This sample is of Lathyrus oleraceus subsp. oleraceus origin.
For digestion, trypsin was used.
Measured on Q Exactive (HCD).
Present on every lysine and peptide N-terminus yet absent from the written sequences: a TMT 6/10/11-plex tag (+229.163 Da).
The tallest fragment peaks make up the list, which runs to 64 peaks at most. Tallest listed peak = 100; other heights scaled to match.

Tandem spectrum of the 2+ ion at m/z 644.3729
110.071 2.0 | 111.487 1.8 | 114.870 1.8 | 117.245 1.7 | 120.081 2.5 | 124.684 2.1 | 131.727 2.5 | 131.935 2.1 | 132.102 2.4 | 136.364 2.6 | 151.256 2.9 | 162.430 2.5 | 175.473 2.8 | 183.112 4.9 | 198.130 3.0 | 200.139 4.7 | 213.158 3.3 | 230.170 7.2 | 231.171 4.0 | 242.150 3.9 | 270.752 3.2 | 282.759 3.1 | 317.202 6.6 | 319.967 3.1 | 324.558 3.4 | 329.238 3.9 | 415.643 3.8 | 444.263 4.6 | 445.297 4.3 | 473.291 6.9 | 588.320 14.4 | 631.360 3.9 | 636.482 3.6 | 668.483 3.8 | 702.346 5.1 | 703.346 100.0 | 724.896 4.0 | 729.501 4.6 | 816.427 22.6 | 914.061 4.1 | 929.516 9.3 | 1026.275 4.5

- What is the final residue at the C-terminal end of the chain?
  Leucine or isoleucine, i.e. L/I.

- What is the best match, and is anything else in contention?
  SGVDDILQVL (secure)

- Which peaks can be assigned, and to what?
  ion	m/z
y1	132.102
y2-H2O	213.158
whole tag	230.170
y2	231.171
internal LQ	242.150
b1	317.202
a3	445.297
b3	473.291
b4	588.320
b5	703.346
b6	816.427
b7	929.516

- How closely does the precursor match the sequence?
  Calculated m/z: 644.3715; error: +2.2 ppm.

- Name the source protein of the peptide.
  Glutaredoxin-dependent peroxiredoxin (KIW84_031438, A0A9D5AXF8, Pisum sativum), residues 208 to 217.